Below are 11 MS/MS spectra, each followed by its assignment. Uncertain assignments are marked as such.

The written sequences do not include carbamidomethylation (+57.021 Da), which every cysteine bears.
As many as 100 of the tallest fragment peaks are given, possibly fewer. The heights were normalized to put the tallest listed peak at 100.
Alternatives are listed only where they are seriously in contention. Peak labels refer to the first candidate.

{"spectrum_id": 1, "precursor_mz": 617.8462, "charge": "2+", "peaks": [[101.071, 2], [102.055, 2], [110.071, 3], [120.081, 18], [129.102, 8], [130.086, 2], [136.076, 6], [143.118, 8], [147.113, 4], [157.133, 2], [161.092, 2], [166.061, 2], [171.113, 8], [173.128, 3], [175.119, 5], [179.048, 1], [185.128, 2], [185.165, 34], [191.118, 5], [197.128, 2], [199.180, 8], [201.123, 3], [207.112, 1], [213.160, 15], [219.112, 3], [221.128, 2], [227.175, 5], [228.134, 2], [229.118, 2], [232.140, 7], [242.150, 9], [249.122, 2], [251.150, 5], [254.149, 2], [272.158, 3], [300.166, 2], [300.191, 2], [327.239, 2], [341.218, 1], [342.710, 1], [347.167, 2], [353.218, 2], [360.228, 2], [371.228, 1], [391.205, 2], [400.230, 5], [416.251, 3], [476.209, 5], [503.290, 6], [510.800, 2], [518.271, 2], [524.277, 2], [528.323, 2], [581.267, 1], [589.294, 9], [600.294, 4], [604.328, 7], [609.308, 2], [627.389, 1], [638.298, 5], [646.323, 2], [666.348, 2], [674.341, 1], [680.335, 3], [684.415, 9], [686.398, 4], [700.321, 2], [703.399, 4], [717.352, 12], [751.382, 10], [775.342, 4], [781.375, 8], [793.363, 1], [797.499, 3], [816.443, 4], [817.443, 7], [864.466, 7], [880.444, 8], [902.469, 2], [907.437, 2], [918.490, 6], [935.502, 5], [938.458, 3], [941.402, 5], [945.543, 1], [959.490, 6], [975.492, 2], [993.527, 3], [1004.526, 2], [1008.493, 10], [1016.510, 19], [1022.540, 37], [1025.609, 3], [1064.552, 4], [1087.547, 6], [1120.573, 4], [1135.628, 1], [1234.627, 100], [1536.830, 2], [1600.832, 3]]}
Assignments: 147.11 y1 +K | 638.30 y6 | 751.38 y7 +L | 864.47 y8 +L | 935.50 y9 +A | 1022.54 y10 +S | 1135.63 y11 +I | 213.16 b2 +VI | 300.19 b3 +S | 371.23 b4 +A | 129.10 y1-H2O | 130.09 y1-NH3 | 1004.53 y10-H2O | 353.22 b4-H2O | 185.17 a2 | 254.15 internal-ISA-H2O | 272.16 internal-ISA | 102.06 imm E
Interpretation: VISALLETSSSK
Conf.: fairly confident
Elemental formula: C53H95N13O20; Intensity explained: 25%; Order taken from the database: E7-S11

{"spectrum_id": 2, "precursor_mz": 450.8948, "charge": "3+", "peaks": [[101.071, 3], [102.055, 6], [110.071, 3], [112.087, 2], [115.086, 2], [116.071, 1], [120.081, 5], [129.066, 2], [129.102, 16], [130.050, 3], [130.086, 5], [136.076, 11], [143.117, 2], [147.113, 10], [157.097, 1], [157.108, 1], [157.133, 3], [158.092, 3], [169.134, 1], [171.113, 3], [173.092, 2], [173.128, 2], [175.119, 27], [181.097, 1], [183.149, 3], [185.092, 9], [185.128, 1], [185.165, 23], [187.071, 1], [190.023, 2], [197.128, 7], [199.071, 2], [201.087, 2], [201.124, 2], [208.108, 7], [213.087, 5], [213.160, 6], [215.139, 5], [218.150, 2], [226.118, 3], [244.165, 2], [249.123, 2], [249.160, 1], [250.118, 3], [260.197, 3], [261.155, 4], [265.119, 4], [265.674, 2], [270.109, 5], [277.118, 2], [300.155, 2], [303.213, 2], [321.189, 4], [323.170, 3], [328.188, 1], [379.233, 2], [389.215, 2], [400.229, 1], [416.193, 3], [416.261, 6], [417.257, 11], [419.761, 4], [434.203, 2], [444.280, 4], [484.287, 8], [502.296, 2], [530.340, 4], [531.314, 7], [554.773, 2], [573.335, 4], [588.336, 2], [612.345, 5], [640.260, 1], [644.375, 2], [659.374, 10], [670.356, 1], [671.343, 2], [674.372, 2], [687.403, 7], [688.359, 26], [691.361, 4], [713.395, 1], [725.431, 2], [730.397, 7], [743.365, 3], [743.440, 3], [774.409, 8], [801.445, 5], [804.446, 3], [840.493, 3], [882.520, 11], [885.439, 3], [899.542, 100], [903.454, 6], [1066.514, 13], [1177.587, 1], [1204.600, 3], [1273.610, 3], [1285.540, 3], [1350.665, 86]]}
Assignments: nothing assigned
Interpretation: unassigned

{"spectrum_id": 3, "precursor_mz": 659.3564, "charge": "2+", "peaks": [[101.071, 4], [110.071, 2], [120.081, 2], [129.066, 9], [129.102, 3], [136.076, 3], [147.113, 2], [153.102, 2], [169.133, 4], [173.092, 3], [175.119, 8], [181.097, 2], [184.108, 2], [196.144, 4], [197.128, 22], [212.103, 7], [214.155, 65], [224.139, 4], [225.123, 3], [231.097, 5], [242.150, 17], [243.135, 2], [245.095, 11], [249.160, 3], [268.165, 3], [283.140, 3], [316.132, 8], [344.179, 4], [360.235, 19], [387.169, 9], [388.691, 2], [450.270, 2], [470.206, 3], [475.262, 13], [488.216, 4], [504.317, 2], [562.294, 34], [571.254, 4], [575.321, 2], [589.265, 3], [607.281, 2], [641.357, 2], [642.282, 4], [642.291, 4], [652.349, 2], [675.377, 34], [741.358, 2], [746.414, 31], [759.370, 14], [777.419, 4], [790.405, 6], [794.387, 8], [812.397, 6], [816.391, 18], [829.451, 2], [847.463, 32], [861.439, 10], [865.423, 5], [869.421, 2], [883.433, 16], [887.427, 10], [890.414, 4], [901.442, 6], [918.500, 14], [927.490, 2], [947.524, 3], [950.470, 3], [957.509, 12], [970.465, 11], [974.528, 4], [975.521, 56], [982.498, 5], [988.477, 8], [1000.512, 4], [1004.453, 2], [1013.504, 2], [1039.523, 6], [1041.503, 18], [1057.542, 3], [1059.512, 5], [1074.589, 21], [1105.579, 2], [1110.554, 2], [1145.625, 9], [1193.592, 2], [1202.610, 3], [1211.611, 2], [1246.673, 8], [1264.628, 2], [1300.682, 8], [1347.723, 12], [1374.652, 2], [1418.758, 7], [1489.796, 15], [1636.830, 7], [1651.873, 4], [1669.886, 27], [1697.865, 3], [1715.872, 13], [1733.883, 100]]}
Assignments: nothing assigned
Interpretation: unknown

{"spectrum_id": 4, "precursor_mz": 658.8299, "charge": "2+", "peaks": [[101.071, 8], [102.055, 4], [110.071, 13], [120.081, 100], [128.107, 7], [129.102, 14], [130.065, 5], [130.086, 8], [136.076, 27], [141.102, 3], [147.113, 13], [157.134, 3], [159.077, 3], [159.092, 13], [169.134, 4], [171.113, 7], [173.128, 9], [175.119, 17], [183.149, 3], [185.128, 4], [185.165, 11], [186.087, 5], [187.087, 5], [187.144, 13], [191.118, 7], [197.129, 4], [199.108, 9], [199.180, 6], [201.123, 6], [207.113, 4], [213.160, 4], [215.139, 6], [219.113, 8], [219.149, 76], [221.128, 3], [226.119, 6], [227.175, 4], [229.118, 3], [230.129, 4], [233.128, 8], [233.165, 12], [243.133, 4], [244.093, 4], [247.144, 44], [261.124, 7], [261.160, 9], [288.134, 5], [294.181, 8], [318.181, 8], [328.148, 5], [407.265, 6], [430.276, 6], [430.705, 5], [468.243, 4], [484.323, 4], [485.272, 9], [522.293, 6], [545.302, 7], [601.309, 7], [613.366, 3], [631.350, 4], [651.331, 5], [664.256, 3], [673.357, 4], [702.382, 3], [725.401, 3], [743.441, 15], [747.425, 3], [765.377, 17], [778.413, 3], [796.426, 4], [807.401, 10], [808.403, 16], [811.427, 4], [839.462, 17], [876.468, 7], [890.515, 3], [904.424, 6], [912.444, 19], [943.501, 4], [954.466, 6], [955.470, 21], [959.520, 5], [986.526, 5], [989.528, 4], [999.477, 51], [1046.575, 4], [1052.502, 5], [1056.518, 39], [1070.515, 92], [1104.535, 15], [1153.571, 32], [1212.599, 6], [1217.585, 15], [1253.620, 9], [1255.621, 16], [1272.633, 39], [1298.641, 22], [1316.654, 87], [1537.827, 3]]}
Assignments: 147.11 y1 +K | 294.18 y2 +F | 407.27 y3 +L | 522.29 y4 +D | 651.33 y5 +E | 765.38 y6 +N | 912.44 y7 +F | 999.48 y8 +S | 1070.52 y9 +A | 1217.59 y10 +F | 247.14 b2 +VF | 318.18 b3 +A | 129.10 y1-H2O | 130.09 y1-NH3 | 1052.50 y9-H2O | 219.15 a2 | 1316.65 prec | 102.06 imm E | 120.08 imm F
Interpretation: VFASFNEDLFK
Conf.: confident
Elemental formula: C63H89N13O18; Intensity explained: 46%; Order taken from the database: none

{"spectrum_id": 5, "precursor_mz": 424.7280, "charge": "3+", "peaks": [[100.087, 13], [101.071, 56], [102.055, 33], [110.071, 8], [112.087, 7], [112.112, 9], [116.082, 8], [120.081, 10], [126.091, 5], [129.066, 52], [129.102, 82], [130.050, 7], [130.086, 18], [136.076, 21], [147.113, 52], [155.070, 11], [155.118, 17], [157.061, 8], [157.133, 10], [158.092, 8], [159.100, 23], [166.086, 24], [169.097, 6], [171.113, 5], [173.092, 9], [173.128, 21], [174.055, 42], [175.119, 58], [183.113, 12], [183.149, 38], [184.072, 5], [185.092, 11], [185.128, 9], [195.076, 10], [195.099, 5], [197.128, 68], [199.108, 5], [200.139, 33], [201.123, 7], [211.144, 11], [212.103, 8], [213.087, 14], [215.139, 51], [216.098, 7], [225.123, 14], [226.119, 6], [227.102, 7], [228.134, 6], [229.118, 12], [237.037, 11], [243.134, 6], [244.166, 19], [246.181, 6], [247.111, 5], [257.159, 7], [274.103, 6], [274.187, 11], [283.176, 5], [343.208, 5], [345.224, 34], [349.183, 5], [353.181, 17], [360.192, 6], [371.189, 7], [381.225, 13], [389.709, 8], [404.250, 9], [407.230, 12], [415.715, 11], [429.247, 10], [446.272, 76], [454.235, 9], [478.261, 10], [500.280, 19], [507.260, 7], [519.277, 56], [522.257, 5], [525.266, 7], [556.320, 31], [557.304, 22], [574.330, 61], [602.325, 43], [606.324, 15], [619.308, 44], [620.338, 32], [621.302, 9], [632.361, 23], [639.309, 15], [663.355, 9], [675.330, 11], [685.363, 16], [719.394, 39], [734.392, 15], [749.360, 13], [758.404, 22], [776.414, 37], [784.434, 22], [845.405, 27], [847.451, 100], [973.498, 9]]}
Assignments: nothing assigned
Interpretation: unknown

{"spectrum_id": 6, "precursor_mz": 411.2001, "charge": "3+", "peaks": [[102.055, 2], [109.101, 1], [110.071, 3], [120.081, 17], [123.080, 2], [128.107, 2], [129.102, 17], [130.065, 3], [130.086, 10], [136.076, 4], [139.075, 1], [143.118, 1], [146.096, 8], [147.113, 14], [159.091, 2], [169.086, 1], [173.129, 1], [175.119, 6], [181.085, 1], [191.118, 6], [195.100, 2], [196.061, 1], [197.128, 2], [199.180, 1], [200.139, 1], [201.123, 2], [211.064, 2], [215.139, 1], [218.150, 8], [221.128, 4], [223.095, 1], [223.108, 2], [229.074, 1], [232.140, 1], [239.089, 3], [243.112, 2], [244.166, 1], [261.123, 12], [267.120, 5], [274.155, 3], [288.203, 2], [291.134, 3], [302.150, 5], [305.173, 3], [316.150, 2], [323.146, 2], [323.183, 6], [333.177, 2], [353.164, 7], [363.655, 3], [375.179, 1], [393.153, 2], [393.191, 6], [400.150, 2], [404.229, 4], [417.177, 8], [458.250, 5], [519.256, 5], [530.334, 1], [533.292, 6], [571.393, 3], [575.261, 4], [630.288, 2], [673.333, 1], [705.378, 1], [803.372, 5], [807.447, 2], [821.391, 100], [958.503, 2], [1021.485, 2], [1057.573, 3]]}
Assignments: nothing assigned
Interpretation: none found

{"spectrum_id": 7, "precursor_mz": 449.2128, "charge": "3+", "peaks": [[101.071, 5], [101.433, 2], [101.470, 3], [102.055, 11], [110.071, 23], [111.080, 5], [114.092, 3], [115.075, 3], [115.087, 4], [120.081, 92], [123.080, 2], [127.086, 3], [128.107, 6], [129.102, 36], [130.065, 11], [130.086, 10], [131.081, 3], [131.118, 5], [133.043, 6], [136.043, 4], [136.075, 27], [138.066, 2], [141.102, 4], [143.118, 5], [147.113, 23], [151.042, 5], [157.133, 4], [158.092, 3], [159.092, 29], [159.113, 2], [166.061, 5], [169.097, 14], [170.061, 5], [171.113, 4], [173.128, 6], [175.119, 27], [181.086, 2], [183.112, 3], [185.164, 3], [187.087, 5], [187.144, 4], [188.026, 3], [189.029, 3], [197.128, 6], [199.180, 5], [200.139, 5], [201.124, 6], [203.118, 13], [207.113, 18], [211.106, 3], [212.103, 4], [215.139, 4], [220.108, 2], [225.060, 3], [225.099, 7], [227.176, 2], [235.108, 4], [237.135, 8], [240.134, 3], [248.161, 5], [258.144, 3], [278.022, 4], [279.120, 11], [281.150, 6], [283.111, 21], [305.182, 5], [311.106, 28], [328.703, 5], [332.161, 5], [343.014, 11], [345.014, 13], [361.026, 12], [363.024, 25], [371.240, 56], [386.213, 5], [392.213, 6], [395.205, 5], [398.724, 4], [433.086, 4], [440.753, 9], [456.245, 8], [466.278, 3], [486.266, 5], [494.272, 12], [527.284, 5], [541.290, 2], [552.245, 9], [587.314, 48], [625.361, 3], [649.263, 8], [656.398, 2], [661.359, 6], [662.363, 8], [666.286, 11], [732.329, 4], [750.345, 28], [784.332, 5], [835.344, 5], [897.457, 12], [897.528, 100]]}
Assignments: 147.11 y1 +K | 248.16 y2 +T | 305.18 y3 +G | 392.21 y4 +S | 552.25 y5 +C | 666.29 y6 +N | 237.14 b2 +VH | 494.27 b5 +SVA | 129.10 y1-H2O | 130.09 y1-NH3 | 649.26 y6-NH3 | 835.34 y7-NH3 | 203.12 b4-H2O++ | 466.28 a5 | 110.07 imm H | 133.04 imm C(cam) | 159.09 imm W
Interpretation: VHSVAWNCSGTK
Conf.: fairly confident
Elemental formula: C57H88N18O18S; Intensity explained: 20%; Order taken from the database: V1-H2, S3-A5

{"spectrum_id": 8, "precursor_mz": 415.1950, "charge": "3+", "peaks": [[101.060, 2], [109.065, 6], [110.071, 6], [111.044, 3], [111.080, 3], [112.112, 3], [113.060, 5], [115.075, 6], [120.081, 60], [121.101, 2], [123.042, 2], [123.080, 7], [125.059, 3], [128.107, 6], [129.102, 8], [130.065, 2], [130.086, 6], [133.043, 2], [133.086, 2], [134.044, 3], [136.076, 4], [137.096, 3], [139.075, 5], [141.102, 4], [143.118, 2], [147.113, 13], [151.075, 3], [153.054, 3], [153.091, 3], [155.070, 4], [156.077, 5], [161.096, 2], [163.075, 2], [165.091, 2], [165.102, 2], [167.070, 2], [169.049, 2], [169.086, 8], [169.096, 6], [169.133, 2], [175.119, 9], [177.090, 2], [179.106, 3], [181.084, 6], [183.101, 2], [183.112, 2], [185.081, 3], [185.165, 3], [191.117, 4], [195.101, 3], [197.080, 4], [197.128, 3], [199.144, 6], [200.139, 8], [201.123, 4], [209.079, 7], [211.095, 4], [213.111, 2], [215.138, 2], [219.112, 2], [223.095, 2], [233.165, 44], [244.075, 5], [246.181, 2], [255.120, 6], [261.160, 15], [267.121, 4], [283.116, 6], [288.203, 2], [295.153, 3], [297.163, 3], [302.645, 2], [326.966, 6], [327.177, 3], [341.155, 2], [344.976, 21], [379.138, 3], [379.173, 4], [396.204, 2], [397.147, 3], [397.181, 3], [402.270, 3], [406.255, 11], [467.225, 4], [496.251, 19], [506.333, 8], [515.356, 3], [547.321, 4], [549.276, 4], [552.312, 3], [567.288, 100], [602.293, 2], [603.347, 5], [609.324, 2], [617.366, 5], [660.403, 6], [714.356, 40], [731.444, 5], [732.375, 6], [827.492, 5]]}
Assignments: nothing assigned
Interpretation: unidentified

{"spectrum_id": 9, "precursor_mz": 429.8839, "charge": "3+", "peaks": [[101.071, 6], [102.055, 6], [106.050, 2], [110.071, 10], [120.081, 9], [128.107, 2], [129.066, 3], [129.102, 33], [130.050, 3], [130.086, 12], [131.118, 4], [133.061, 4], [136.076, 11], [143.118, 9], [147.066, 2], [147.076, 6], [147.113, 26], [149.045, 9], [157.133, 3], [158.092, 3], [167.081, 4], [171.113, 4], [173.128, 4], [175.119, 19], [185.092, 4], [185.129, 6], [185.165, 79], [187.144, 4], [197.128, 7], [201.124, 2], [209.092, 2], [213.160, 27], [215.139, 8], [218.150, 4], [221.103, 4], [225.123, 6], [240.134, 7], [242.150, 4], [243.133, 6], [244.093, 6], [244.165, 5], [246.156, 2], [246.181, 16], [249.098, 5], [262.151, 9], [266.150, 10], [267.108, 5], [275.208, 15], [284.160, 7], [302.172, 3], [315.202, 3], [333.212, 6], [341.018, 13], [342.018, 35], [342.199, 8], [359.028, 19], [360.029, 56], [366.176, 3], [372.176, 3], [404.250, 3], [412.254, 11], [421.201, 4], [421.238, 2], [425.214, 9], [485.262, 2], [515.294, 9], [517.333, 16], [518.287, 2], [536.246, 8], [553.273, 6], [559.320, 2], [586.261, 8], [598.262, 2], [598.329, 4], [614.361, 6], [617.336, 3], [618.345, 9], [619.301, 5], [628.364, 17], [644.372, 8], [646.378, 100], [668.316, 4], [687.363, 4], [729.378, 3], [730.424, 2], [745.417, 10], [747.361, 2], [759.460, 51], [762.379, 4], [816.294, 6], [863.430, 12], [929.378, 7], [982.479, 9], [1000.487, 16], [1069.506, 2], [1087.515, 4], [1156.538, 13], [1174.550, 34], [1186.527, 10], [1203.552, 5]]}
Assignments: nothing assigned
Interpretation: unidentified

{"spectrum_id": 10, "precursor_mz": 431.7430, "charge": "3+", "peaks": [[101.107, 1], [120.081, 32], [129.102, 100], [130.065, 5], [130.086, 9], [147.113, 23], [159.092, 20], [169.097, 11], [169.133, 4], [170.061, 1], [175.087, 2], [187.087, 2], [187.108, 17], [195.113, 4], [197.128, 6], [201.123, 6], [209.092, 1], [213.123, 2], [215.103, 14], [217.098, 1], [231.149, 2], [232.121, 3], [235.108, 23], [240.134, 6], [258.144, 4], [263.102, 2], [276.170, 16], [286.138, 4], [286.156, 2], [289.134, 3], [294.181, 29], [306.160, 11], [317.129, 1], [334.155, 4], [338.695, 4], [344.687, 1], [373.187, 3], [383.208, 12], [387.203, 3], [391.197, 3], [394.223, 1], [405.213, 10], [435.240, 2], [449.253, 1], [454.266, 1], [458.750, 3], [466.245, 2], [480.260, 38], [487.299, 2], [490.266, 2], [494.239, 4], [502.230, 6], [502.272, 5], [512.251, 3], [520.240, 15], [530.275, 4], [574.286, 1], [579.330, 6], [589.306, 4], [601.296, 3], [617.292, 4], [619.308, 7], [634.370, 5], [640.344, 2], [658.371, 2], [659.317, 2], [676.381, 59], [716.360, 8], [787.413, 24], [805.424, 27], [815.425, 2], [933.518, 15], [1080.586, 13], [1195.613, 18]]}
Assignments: nothing assigned
Interpretation: no peptide assigned

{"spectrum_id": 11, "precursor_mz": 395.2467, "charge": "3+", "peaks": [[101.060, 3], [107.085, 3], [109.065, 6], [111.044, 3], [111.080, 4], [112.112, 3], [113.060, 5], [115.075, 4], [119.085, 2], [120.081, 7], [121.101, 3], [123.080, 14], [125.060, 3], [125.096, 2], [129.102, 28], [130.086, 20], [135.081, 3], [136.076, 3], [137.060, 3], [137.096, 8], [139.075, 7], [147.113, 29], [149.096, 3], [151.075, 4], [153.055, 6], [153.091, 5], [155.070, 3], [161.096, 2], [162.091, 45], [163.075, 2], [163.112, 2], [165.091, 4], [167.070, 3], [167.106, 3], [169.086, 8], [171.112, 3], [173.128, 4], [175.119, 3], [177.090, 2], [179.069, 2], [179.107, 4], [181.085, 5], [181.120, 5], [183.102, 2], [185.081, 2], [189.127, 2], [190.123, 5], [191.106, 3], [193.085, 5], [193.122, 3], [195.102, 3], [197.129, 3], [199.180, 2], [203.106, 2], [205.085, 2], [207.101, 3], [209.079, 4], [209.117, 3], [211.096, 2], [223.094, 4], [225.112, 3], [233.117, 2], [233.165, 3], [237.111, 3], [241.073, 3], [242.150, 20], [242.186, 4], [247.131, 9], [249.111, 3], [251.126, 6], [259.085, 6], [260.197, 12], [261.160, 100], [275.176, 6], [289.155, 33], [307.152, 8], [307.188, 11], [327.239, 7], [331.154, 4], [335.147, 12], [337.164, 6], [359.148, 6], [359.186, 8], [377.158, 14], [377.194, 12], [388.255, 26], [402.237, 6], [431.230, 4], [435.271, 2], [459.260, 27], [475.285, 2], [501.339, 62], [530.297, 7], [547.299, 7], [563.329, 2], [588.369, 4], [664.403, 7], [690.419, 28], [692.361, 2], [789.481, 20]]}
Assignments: nothing assigned
Interpretation: unidentified

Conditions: The sample material stems from Nicotiana benthamiana. Proteolytic enzyme: trypsin. The peak lists were processed by MaxQuant, which moves fragments of known charge to their 1+ m/z.